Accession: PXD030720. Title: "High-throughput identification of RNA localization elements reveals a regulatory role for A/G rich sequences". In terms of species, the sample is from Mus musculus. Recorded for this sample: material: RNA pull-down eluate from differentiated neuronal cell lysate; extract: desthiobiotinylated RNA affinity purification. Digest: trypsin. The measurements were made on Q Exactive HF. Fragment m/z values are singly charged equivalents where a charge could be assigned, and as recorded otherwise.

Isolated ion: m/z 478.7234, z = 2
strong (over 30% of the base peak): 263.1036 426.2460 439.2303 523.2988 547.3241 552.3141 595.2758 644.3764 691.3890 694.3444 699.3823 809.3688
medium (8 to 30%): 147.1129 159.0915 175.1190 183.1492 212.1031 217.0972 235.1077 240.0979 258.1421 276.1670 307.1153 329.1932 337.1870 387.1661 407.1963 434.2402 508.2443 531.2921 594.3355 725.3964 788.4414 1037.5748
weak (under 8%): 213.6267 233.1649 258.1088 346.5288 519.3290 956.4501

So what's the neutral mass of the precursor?
The neutral mass is 955.432 Da, from (m/z − 1.00728) × 2.

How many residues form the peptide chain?
Length: 8 residues.

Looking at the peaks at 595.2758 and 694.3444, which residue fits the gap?
Here the gap is 99.0686, a match for valine (V) with its residue mass of 99.0684.

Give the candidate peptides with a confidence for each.
FDVSTMEK
Probability: 0.99
Could also be: none

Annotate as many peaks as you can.
147.11  y1 +K
407.20  y3 +ME
508.24  y4 +T
595.28  y5 +S
694.34  y6 +V
809.37  y7 +D
263.10  b2 +FD
258.14  y2-H2O
235.11  a2

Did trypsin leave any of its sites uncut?
Zero missed sites.

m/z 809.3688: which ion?
Ion: y7. m/z: 809.3688. Corresponds to the last 7 residues (DVSTMEK), charge 1+.

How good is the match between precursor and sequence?
The m/z calculates to 478.7233, so the error is +0.2 ppm.

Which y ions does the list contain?
y1, y3, y4, y5, y6 and y7.